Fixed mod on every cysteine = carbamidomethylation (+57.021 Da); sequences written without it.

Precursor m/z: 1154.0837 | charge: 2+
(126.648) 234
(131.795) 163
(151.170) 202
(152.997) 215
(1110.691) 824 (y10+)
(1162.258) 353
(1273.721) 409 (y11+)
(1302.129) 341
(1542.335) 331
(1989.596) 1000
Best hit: AASDSGTDESLYPIAVLIDELK (prob. 60%)
Precursor neutral mass: 2306.153 Da

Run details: The study's record names Spodoptera frugiperda and Trichoplusia ni. Experimental condition: strain: High Five; material: cells; extract: tryptic peptides, high pH reversed-phase prefractionated; method: MaxQuant Andromeda peak list, HCD FTMS. Digestion was done with trypsin. Fragment m/z values are singly charged equivalents where a charge could be assigned, and as recorded otherwise.